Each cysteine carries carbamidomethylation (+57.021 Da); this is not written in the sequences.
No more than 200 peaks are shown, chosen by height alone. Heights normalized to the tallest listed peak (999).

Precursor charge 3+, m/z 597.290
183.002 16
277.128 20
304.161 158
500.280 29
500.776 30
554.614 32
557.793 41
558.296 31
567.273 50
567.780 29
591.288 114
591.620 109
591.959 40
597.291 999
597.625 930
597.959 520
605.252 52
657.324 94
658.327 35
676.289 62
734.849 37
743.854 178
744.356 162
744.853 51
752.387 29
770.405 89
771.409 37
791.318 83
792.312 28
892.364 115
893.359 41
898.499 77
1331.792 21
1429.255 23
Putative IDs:
- ERLEQ[Deamidated]LKTDAEGDER 0.95
Monoisotopic mass: 1788.8490 Da
Intensity explained: 95%
Bond coverage: 7 of 14
From protein: Chaperone protein ClpB (clpB, A0A0D8FVV8)
Protein's organism: Ferrimicrobium acidiphilum
Neutral mass: 1788.848 Da
Order not fixed by the main ion series: E1-Q5, E11-D13, E14-R15
Assigned peaks: 304.161 [y2], 605.252 [y5], 676.289 [y6], 791.318 [y7], 892.364 [y8], 567.273 [y10^2], 657.324 [b5], 770.405 [b6], 898.499 [b7], 500.280 [b8^2], 557.793 [b9^2], 743.854 [b13^2], 752.387 [b6-H2O], 734.849 [b13-H2O^2], 591.288 [precursor-H2O^3], 597.291 [precursor^3], 558.296 [b9^2 M+1], 567.780 [y10^2 M+1], 591.620 [precursor-H2O^3 M+1], 591.959 [precursor-H2O^3 M+2], 597.625 [precursor^3 M+1], 597.959 [precursor^3 M+2], 658.327 [b5 M+1], 744.356 [b13^2 M+1], 744.853 [b13^2 M+2], 771.409 [b6 M+1]

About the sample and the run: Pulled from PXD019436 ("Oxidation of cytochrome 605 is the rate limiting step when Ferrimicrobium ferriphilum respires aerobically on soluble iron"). The sample was prepared from Ferrimicrobium acidiphilum DSM 19497. Conditions of this sample: strain: DSM 19497; material: cells. The protease here was trypsin. Instrument = Orbitrap Fusion; fragmentation = HCD.